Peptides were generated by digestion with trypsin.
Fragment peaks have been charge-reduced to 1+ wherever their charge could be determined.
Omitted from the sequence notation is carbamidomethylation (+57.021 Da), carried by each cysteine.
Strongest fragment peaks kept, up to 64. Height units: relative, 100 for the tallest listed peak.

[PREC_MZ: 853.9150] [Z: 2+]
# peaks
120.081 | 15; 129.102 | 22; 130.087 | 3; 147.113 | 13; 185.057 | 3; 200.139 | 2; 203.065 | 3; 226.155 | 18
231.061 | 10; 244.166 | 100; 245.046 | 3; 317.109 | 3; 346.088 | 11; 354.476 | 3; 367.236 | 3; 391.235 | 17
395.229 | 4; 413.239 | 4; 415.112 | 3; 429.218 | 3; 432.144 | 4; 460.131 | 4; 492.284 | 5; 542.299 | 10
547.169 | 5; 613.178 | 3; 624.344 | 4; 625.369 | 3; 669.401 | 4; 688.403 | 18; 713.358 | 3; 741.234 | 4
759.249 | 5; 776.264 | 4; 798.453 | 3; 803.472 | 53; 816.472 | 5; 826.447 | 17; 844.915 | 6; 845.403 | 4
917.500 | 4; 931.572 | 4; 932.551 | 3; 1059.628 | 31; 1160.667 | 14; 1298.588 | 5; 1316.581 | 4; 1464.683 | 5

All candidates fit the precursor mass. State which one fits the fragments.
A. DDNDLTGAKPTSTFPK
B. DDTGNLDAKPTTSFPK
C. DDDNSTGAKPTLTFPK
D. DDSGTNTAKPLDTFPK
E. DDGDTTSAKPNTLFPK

Choose C, DDDNSTGAKPTLTFPK.

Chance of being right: 99%
Ions assigned:
y2+ 244.17
y7+ 803.47
y10+ 1059.63
y1-H2O+ 129.10
y6-H2O+ 688.40
y2-H2O+ 226.16
y3+ 391.24
imm. F 120.08
y11+ 1160.67
y1+ 147.11
b3+ 346.09
b2+ 231.06
parent-H2O++ 844.92
b13-H2O+ 1298.59
b5+ 547.17
y4+ 492.28
b8-NH3+ 759.25
b13+ 1316.58
b4+ 460.13
parent-NH3++ 845.40
b8+ 776.26
int. PTLT 413.24
y12++ 624.34
y8+ 931.57
int. DNS 317.11
y1-NH3+ 130.09
a2+ 203.07
int. AK 200.14